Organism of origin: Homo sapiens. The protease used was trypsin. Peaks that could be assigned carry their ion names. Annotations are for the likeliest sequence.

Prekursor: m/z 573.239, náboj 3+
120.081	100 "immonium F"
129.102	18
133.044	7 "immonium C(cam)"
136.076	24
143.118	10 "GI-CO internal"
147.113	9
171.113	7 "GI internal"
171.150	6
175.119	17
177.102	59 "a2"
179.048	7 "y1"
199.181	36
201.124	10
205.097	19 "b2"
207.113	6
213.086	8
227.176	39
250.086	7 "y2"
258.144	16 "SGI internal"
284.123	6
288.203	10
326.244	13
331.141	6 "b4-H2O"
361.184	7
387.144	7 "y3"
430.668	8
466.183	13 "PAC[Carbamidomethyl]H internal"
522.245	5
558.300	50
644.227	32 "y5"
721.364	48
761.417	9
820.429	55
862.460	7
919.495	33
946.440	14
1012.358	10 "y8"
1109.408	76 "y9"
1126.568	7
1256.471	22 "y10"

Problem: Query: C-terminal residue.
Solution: Cysteine (C)

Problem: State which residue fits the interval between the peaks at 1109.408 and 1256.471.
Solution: They sit 147.063 apart, and that matches phenylalanine (F) (residue mass 147.068).

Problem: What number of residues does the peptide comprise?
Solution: 15 residues long.

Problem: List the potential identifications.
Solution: GFSGIFPAC[Carbamidomethyl]HPC[Carbamidomethyl]HAC[Carbamidomethyl]
Reliability: confident

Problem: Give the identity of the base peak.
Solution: The ion immonium F gives the peak at m/z 120.081; it corresponds to the immonium ion of phenylalanine.

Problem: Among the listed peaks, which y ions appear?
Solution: y1, y2, y3, y5, y8, y9 and y10.

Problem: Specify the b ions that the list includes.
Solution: b2.

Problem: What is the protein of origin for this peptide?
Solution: Laminin subunit beta-2 (LAMB2, P55268), residues 1179 to 1193.